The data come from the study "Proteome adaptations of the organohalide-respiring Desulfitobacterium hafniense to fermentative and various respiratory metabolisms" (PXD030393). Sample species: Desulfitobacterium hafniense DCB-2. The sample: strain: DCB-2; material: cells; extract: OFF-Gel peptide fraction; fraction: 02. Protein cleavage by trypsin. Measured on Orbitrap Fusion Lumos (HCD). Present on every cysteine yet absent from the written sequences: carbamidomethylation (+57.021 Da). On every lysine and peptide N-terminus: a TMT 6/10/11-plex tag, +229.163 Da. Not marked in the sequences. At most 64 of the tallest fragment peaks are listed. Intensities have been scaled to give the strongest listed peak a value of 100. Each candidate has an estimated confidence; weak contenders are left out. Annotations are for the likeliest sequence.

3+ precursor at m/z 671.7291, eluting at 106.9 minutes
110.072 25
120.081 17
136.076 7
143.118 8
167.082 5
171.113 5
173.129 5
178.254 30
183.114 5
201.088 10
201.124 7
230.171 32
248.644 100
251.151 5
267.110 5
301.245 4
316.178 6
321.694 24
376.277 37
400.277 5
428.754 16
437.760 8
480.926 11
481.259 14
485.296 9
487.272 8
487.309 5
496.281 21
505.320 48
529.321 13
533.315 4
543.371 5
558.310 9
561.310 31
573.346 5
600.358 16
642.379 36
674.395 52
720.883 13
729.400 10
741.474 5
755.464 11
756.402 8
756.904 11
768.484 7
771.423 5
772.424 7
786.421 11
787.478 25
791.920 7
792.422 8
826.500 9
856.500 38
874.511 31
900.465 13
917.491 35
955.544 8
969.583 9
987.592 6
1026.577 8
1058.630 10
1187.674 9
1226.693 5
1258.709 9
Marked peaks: 376.277 (y1 +K), 505.320 (y2 +E), 642.379 (y3 +H), 321.694 (y3 2+), 755.464 (y4 +L), 826.500 (y5 +A), 955.544 (y6 +E), 1026.577 (y7 +A), 1226.693 (y9 +SL), 561.310 (b3 +TTE), 674.395 (b4 +L), 787.478 (b5 +I), 874.511 (b6 +S), 987.592 (b7 +L), 1058.630 (b8 +A), 1187.674 (b9 +E), 1258.709 (b10 +A), 487.309 (y2-H2O), 856.500 (b6-H2O), 969.583 (b7-H2O), 533.315 (a3), 173.129 (internal-IS-CO), 183.114 (internal-IS-H2O), 201.088 (internal-AE), 201.124 (internal-IS), 251.151 (internal-LH), 267.110 (internal-HE), 110.072 (imm(H)), 230.171 (intact tag)
Putative peptide: TTELISLAEALHEK
Probability: 99%
Modified residues: only the fixed ones; Formula: C84[13C]8H155N19[15N]2O28; Calculated monoisotopic mass: 2012.1560 Da; Explained intensity: 53%; Cleavages seen: 11 of 13; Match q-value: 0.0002; Species: Desulfitobacterium hafniense; Observed mass: 2012.165 Da